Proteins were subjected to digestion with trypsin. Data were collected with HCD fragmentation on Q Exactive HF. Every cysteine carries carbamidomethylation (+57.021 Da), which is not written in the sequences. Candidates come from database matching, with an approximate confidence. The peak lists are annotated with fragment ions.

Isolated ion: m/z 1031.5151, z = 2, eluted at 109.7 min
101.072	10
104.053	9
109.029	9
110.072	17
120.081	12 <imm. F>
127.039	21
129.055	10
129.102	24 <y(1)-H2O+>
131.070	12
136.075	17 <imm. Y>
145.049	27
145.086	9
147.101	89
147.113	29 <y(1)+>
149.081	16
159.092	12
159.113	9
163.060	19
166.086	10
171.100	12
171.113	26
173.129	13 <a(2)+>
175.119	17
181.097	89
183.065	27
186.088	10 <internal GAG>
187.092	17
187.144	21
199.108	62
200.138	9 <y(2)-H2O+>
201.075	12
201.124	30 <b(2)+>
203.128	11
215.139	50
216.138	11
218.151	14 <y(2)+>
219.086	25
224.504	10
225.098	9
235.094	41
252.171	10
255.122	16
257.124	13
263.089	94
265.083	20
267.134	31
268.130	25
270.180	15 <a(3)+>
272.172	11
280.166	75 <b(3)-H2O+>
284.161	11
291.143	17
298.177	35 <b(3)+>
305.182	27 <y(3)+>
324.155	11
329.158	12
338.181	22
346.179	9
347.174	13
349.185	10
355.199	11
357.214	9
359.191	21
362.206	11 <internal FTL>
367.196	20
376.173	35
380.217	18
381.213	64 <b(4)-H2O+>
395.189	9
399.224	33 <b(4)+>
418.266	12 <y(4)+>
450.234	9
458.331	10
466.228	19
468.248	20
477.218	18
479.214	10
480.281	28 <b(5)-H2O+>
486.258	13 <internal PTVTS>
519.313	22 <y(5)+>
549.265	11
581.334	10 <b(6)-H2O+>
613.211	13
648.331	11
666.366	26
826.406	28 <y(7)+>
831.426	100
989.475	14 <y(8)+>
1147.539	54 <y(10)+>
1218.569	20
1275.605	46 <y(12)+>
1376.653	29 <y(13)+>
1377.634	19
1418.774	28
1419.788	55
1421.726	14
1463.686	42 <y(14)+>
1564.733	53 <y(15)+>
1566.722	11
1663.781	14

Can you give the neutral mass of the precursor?
Subtract 1.00728 from the m/z and multiply the result by 2: 2061.016 Da.

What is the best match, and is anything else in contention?
LSPTVTSTGAGTYCFTLSAK, probability 0.99

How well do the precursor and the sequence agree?
The calculated value is m/z 1031.5117, and the resulting error is +3.3 ppm.

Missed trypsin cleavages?
No, none.